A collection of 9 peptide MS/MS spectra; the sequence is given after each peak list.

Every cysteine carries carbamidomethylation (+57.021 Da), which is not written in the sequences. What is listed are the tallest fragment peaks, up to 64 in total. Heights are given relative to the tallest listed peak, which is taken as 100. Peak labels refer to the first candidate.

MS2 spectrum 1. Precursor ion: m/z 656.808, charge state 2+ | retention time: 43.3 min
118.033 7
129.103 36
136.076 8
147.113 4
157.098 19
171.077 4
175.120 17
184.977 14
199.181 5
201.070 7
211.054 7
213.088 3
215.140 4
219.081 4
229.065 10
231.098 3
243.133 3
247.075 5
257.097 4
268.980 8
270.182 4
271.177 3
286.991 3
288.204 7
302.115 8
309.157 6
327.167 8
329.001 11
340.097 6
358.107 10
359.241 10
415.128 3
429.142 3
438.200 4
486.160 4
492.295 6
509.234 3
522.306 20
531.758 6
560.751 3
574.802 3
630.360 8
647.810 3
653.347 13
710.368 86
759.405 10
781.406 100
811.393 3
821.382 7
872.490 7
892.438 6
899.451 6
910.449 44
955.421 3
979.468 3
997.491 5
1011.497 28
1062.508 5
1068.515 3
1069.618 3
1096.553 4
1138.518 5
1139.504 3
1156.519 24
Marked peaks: 175.120 is y(1) +R, 288.204 is y(2) +L, 359.241 is y(3) +A, 522.306 is y(4) +Y, 653.347 is y(5) +M, 710.368 is y(6) +G, 781.406 is y(7) +A, 910.449 is y(8) +E, 1011.497 is y(9) +T, 302.115 is b(2) +[Acetyl]-VC, 271.177 is y(2)-NH3, 892.438 is y(8)-H2O, 213.088 is internal TE-H2O, 231.098 is internal TE, 136.076 is imm. Y
Top hit: [Acetyl]-VCTEAGMYALR (prob. 99%)
From protein: 26S proteasome regulatory subunit 8 (PSMC5, P62195)
Residues: 362-372
Observed mass: 1311.601 Da

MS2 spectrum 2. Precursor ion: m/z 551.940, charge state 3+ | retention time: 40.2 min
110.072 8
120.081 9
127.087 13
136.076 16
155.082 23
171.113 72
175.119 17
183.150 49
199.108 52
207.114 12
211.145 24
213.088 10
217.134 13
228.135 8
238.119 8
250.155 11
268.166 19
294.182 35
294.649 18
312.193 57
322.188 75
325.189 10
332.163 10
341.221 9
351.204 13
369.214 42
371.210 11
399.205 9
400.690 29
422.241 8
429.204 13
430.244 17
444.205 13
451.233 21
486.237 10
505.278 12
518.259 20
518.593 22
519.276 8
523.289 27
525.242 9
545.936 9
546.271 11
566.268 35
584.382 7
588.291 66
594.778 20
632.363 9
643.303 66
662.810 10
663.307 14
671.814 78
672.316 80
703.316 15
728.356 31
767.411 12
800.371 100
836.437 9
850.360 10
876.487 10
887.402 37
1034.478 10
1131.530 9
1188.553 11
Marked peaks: 175.119 is y(1) +R, 322.188 is y(2) +F, 451.233 is y(3) +E, 588.291 is y(4) +H, 294.649 is y(4) 2+, 703.316 is y(5) +D, 800.371 is y(6) +P, 400.690 is y(6) 2+, 887.402 is y(7) +S, 444.205 is y(7) 2+, 1034.478 is y(8) +F, 1131.530 is y(9) +P, 566.268 is y(9) 2+, 1188.553 is y(10) +G, 594.778 is y(10) 2+, 643.303 is y(11) 2+ +P, 671.814 is y(12) 2+ +G, 728.356 is y(13) 2+ +L, 518.259 is y(14) 3+ +P, 199.108 is b(2) +TP, 312.193 is b(3) +L, 369.214 is b(4) +G, 523.289 is b(6) +PG, 767.411 is b(8) +PF, 662.810 is y(12)-H2O 2+, 663.307 is y(12)-NH3 2+, 294.182 is b(3)-H2O, 351.204 is b(4)-H2O, 505.278 is b(6)-H2O, 836.437 is b(9)-H2O, 171.113 is a(2), 341.221 is a(4), 545.936 is p-H2O 3+, 546.271 is p-NH3 3+, 127.087 is internal GP-CO, 155.082 is internal GP, 183.150 is internal PL-CO, 211.145 is internal PL, 213.088 is internal PD, 268.166 is internal PLG, 325.189 is internal LGPG, 332.163 is internal PFS, 399.205 is internal PGPF, 422.241 is internal PLGPG, 486.237 is internal PGPFS, 110.072 is imm. H, 120.081 is imm. F, 518.593 is y(14) 3+ isotope, 672.316 is y(12) 2+ isotope
Top hit: TPLGPGPFSPDHEFR (prob. 95%)
From protein: Ephrin type-A receptor 1 (EPHA1, P21709)
Residues: 520-534
Observed mass: 1652.798 Da

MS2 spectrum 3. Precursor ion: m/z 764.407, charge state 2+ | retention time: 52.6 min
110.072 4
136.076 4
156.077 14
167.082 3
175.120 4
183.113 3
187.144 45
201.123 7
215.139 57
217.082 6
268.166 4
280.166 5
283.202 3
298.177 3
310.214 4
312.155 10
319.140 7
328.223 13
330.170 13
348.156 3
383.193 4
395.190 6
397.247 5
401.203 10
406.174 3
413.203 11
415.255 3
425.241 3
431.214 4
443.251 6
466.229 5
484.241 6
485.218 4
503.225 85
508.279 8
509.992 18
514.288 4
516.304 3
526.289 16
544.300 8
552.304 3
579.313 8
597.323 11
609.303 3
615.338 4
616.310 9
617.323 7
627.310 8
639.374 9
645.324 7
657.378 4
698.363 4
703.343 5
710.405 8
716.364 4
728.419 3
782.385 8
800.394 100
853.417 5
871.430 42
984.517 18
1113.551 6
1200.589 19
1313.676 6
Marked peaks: 156.077 is y(1) +H, 319.140 is y(2) +Y, 406.174 is y(3) +S, 503.225 is y(4) +P, 616.310 is y(5) +L, 703.343 is y(6) +S, 800.394 is y(7) +P, 871.430 is y(8) +A, 984.517 is y(9) +L, 1113.551 is y(10) +E, 1200.589 is y(11) +S, 1313.676 is y(12) +L, 215.139 is b(2) +TI, 328.223 is b(3) +L, 415.255 is b(4) +S, 544.300 is b(5) +E, 657.378 is b(6) +L, 728.419 is b(7) +A, 485.218 is y(4)-H2O, 782.385 is y(7)-H2O, 853.417 is y(8)-H2O, 310.214 is b(3)-H2O, 397.247 is b(4)-H2O, 526.289 is b(5)-H2O, 639.374 is b(6)-H2O, 710.405 is b(7)-H2O, 187.144 is a(2), 516.304 is a(5), 183.113 is internal LS-H2O, 201.123 is internal LS, 217.082 is internal SE, 280.166 is internal PSL-H2O, 298.177 is internal PSL, 348.156 is internal PSY, 401.203 is internal SELA, 443.251 is internal ILSE, 645.324 is internal PSLPSY, 110.072 is imm. H, 136.076 is imm. Y
Top hit: TILSELAPSLPSYH (prob. 99%)
From protein: COMM domain-containing protein 2 (COMMD2, Q86X83)
Residues: 112-125
Observed mass: 1526.799 Da

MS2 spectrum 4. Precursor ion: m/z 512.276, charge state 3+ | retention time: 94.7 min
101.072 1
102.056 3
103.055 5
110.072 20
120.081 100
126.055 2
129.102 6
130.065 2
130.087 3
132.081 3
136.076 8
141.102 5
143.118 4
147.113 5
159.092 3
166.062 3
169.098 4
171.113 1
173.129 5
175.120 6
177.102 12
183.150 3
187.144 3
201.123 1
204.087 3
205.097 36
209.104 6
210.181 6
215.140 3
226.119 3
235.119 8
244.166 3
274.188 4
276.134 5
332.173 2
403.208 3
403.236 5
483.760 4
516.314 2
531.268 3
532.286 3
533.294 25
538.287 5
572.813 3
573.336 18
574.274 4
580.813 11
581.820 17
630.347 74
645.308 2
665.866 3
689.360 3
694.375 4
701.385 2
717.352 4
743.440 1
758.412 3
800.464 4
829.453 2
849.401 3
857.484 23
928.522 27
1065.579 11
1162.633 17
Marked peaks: 274.188 is y(2) +RV, 516.314 is y(4) +LE, 573.336 is y(5) +G, 743.440 is y(7) +GI, 800.464 is y(8) +G, 857.484 is y(9) +G, 928.522 is y(10) +A, 1065.579 is y(11) +H, 533.294 is y(11) 2+, 1162.633 is y(12) +P, 581.820 is y(12) 2+, 630.347 is y(13) 2+ +P, 665.866 is y(14) 2+ +A, 694.375 is y(15) 2+ +G, 205.097 is b(2) +FG, 276.134 is b(3) +A, 849.401 is b(10), 572.813 is y(12)-H2O 2+, 717.352 is b(8)-H2O, 177.102 is a(2), 141.102 is internal AP-CO, 143.118 is internal GI-CO, 169.098 is internal AP, 171.113 is internal GI, 209.104 is internal HA, 226.119 is internal GAP, 235.119 is internal PH, 332.173 is internal PPH, 403.208 is internal APPH, 102.056 is imm. E, 110.072 is imm. H, 120.081 is imm. F
Top hit: FGAPPHAGGGIGLERV (prob. 99%)
From protein: Aspartate--tRNA ligase, cytoplasmic (DARS1, P14868)
Residues: 461-476
Observed mass: 1533.806 Da

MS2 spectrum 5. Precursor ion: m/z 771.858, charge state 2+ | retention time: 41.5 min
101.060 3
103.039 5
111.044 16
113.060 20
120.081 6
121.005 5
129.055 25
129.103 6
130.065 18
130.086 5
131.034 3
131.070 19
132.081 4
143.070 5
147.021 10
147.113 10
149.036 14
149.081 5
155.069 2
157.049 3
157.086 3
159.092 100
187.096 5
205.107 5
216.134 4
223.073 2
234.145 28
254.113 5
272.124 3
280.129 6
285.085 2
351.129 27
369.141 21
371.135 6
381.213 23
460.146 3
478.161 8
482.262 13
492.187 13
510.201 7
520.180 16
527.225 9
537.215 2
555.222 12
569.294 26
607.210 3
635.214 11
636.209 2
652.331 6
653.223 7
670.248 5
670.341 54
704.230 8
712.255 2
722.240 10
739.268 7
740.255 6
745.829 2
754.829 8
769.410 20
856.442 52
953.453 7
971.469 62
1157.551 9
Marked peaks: 147.113 is y(1) +K, 234.145 is y(2) +S, 381.213 is y(3) +F, 482.262 is y(4) +T, 569.294 is y(5) +S, 670.341 is y(6) +T, 769.410 is y(7) +V, 856.442 is y(8) +S, 971.469 is y(9) +D, 1157.551 is y(10) +W, 272.124 is b(2) +[Carbamyl]-LD, 130.086 is y(1)-NH3, 216.134 is y(2)-H2O, 652.331 is y(6)-H2O, 953.453 is y(9)-H2O, 254.113 is b(2)-H2O, 369.141 is b(3)-NH3, 555.222 is b(4)-NH3, 670.248 is b(5)-NH3, 129.103 is a(1), 120.081 is imm. F, 159.092 is imm. W
Top hit: [Carbamyl]-LDNWDSVTSTFSK (prob. 99%)
From protein: Apolipoprotein A-I (APOA1, P02647)
Residues: 71-83
Observed mass: 1541.701 Da

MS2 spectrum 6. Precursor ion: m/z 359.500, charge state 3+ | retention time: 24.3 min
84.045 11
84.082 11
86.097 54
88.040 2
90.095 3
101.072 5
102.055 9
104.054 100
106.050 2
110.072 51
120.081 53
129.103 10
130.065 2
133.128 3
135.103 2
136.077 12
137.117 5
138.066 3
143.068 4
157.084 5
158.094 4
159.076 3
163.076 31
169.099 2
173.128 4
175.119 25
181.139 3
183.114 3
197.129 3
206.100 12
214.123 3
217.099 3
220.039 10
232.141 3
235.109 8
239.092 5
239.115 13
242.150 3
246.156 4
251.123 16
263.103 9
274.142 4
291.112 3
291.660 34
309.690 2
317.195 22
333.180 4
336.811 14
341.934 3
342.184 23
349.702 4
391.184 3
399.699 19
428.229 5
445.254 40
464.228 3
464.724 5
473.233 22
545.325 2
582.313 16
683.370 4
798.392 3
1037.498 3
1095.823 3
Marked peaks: 175.119 is y(1) +R, 246.156 is y(2) +A, 317.195 is y(3) +A, 445.254 is y(4) +Q, 582.313 is y(5) +H, 291.660 is y(5) 2+, 342.184 is y(6) 2+ +T, 798.392 is y(7) +D, 399.699 is y(7) 2+, 473.233 is y(8) 2+ +F, 158.094 is y(1)-NH3, 428.229 is y(4)-NH3, 333.180 is y(6)-H2O 2+, 391.184 is y(7)-NH3 2+, 464.228 is y(8)-H2O 2+, 464.724 is y(8)-NH3 2+, 251.123 is a(2), 235.109 is internal FD-CO, 239.115 is internal TH, 263.103 is internal FD, 84.045 is imm. Q-NH3, 88.040 is imm. D, 101.072 is imm. Q, 104.054 is imm. M, 110.072 is imm. H, 120.081 is imm. F
Top hit: MFDTHQAAR (prob. 90%)
From protein: Exosome complex component 10 (EXOSC10, Q01780)
Residues: 386-394
Observed mass: 1075.478 Da

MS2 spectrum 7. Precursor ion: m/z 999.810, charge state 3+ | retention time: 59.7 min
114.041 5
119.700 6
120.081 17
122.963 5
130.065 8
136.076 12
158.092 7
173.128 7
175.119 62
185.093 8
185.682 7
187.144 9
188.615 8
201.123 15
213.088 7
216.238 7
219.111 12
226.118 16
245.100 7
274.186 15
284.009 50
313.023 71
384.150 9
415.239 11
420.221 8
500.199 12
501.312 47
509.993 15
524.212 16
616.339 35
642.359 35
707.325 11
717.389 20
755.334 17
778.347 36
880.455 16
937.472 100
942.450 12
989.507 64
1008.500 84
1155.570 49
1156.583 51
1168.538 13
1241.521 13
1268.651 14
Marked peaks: 175.119 is y(1) +R, 274.186 is y(2) +V, 501.312 is y(4) +NL, 616.339 is y(5) +D, 717.389 is y(6) +T, 880.455 is y(7) +Y, 937.472 is y(8) +G, 1008.500 is y(9) +A, 1155.570 is y(10) +F, 1268.651 is y(11) +L, 158.092 is y(1)-NH3, 173.128 is internal SL-CO, 201.123 is internal SL, 219.111 is internal FA, 226.118 is internal PQ, 120.081 is imm. F, 136.076 is imm. Y, 1156.583 is y(10) isotope
Top hit: EPPQCTSLAWSADGQTLFAGYTDNLVR (prob. 90%)
From protein: Small ribosomal subunit protein RACK1 (RACK1, P63244)
Residues: 282-308
Observed mass: 2996.408 Da

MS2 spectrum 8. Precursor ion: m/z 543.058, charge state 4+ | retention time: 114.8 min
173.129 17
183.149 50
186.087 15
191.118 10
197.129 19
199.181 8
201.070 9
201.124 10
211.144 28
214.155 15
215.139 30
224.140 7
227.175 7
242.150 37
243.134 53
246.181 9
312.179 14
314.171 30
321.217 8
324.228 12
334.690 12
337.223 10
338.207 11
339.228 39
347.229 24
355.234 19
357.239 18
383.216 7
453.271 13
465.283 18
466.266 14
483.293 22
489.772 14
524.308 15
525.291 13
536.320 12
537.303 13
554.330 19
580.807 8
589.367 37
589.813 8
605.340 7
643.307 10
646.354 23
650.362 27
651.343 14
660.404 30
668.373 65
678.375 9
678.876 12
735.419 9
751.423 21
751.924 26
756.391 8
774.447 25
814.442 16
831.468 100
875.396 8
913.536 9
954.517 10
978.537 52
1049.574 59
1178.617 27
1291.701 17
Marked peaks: 589.367 is y(5), 197.129 is y(5) 3+, 660.404 is y(6) +A, 774.447 is y(7) +N, 831.468 is y(8) +G, 978.537 is y(9) +F, 489.772 is y(9) 2+, 1049.574 is y(10) +A, 525.291 is y(10) 2+, 1178.617 is y(11) +E, 589.813 is y(11) 2+, 1291.701 is y(12) +L, 646.354 is y(12) 2+, 751.423 is y(14) 2+ +PI, 242.150 is b(2) +QL, 355.234 is b(3) +L, 483.293 is b(4) +Q, 554.330 is b(5) +A, 668.373 is b(6) +N, 814.442 is y(8)-NH3, 580.807 is y(11)-H2O 2+, 224.140 is b(2)-H2O, 337.223 is b(3)-H2O, 338.207 is b(3)-NH3, 465.283 is b(4)-H2O, 466.266 is b(4)-NH3, 536.320 is b(5)-H2O, 537.303 is b(5)-NH3, 650.362 is b(6)-H2O, 651.343 is b(6)-NH3, 214.155 is a(2), 173.129 is internal TV-CO, 183.149 is internal PI-CO, 186.087 is internal AN, 199.181 is internal LL-CO, 201.124 is internal TV, 211.144 is internal PI, 215.139 is internal LE-CO, 227.175 is internal LL, 243.134 is internal LE, 314.171 is internal LEA, 324.228 is internal PIL, 453.271 is internal PILE, 524.308 is internal PILEA, 751.924 is y(14) 2+ isotope
Top hit: QLLQANPILEAFGNAKTVKN (prob. 99%)
Observed mass: 2168.203 Da

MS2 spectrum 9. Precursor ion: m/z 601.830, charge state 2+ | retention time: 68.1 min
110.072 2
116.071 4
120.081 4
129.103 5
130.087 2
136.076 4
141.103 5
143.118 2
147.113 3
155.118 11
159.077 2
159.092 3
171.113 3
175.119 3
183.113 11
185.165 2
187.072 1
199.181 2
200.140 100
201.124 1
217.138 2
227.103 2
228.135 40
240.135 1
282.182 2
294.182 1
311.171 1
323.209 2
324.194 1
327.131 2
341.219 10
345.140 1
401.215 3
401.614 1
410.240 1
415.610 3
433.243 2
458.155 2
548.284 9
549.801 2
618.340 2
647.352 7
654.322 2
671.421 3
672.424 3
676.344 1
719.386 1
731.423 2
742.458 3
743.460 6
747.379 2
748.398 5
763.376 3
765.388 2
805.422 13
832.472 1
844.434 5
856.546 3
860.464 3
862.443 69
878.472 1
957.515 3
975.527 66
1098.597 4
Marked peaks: 116.071 is y(1) +P, 401.215 is y(3) +RE, 548.284 is y(4) +F, 647.352 is y(5) +V, 748.398 is y(6) +T, 805.422 is y(7) +G, 862.443 is y(8) +G, 975.527 is y(9) +L, 228.135 is b(2) +NI, 341.219 is b(3) +L, 227.103 is y(2)-H2O, 844.434 is y(8)-H2O, 957.515 is y(9)-H2O, 323.209 is b(3)-H2O, 324.194 is b(3)-NH3, 200.140 is a(2), 143.118 is internal LG-CO, 159.077 is internal GT, 171.113 is internal LG, 183.113 is internal TV-H2O, 201.124 is internal TV, 120.081 is imm. F
Top hit: NILGGTVFREP (prob. 99%)
From protein: Isocitrate dehydrogenase [NADP], mitochondrial (IDH2, P48735)
Residues: 141-151
Observed mass: 1201.645 Da

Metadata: The analysed material came from Homo sapiens. Fragmented using HCD.